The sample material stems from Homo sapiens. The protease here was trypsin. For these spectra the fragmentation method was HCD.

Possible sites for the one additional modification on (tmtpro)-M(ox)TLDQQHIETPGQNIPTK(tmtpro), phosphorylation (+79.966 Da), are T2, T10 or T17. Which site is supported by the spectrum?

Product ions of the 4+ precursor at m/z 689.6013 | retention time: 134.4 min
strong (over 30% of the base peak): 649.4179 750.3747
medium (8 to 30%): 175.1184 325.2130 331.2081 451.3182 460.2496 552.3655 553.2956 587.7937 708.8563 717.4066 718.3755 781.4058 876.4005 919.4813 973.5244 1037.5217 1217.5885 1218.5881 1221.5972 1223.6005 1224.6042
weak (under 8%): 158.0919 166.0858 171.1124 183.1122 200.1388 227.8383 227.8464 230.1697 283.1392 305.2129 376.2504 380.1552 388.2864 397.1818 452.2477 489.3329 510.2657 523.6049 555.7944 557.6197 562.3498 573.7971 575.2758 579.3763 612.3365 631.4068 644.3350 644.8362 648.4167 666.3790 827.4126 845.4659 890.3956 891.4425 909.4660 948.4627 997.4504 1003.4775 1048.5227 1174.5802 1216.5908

The peptide is (tmtpro)-M(ox)TLDQQHIET(ph)PGQNIPTK(tmtpro); the site is T10. T10 fits y3^2+ at 325.2130, y2 at 552.3655 and y3 at 649.4179; the alternative, T17, fails to. The ions b7^2+ at 587.7937, b9^2+ at 708.8563 and b6 at 1037.5217 fit T10 and not T2.

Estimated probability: 90%
Ions assigned:
y1 +K(tmtpro) 451.3182
y2 +T 552.3655
y3 +P 649.4179
y3^2+ 325.2130
b1 +(tmtpro)-M(ox) 452.2477
b2 +T 553.2956
b3 +L 666.3790
b4 +D 781.4058
b5 +Q 909.4660
b6 +Q 1037.5217
b7 +H 1174.5802
b7^2+ 587.7937
b8^2+ +I 644.3350
b9^2+ +E 708.8563
b12^2+ +T(ph)PG 876.4005
b14^2+ +QN 997.4504
y3-18 631.4068
b4-64 717.4066
b5-64 845.4659
b6-64 973.5244
b10-98^2+ 750.3747
b12-98^2+ 827.4126
b14-98^2+ 948.4627
internal-PGQ 283.1392
internal-PGQN 397.1818
internal-PGQNI 510.2657
intact tag 305.2129
b8^2+ iso1 644.8362